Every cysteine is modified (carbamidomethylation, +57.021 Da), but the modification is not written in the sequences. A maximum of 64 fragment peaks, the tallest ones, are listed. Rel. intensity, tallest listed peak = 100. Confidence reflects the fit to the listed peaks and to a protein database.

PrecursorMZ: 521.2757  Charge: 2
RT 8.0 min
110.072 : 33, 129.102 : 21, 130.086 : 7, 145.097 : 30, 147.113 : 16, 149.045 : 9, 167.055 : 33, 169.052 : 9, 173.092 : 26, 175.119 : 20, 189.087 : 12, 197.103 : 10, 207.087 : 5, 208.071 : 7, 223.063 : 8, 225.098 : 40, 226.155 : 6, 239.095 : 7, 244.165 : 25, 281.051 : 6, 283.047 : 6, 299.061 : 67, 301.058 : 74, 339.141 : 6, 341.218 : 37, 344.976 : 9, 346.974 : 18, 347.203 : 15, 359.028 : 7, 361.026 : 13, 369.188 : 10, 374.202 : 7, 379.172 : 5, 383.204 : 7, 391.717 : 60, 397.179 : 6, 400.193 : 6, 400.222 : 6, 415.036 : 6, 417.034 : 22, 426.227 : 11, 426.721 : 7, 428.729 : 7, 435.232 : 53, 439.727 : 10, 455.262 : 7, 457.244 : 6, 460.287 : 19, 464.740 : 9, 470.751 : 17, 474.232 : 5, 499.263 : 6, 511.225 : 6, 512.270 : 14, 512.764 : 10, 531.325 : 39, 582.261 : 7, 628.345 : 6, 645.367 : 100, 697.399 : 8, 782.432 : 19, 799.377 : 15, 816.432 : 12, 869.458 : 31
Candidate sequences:
#1 TASHNAITAR | near certain, 99%
Formula: C42H72N16O15
Calculated monoisotopic mass: 1040.5363 Da
Precursor mass error: +0.5 ppm
Backbone bonds with an ion: 8 of 9
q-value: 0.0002
Protein's organism: Phaffia rhodozyma
Observed mass: 1040.537 Da
Fragment assignments: y1 175.119, y3 347.203, y4 460.287, y5 531.325, y6 645.367, y7 782.432, y7++ 391.717, y8 869.458, y8++ 435.232, y9++ 470.751, b2 173.092, b4 397.179, b5 511.225, b6 582.261, y6-NH3 628.345, y7-NH3++ 383.204, y8-H2O++ 426.227, y8-NH3++ 426.721, b4-H2O 379.172, a2 145.097, a4 369.188, precursor-H2O++ 512.270, precursor-NH3++ 512.764, SH-CO internal 197.103, SH-H2O internal 207.087, SH internal 225.098, SHN internal 339.141, NAIT internal 400.222, imm. H 110.072

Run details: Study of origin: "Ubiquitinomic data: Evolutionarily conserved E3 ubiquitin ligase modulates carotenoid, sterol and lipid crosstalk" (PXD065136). Sample source (organism): Phaffia rhodozyma. Sample conditions: strain: CBS 6938; material: cells; time: 12 h culture; extract: K-ε-GG ubiquitin remnant peptide enrichment. Digest: trypsin. Instrument = Q Exactive HF-X; fragmentation = HCD.